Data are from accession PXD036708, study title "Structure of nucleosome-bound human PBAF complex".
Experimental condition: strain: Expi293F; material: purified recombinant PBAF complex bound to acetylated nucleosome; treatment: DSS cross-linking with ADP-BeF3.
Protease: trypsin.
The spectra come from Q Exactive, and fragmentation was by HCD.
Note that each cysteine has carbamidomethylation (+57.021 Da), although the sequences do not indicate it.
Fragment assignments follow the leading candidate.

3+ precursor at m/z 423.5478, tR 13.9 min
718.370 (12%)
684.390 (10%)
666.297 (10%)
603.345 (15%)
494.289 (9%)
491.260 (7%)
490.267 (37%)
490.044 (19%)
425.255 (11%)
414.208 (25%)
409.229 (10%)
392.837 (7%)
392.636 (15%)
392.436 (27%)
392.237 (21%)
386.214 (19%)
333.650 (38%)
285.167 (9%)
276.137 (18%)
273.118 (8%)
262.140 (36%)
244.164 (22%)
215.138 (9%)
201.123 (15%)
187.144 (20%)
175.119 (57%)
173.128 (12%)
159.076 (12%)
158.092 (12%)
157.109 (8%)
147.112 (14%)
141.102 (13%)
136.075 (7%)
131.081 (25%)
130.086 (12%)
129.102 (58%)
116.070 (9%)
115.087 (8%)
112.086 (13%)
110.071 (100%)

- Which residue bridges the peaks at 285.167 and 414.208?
  Between the peaks lies a gap of 129.041, matching glutamate (E), for which the residue mass is 129.043.

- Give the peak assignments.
  imm H at 110.071, imm R-NH3 at 112.086, y1-H2O at 157.109, y1-NH3 at 158.092, internal IS-CO at 173.128, y1 at 175.119, internal IS at 201.123, y2-NH3 at 273.118, b4++ at 276.137, b2 at 285.167, b5++ at 333.650, a3 at 386.214, b3 at 414.208, y4 at 490.267, y5 at 603.345, b5 at 666.297, y6 at 718.370

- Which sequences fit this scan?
  RQEHDISLDR - 99%

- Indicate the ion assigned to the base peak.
  The peak at m/z 110.071 comes from imm H, that is, the immonium ion of histidine.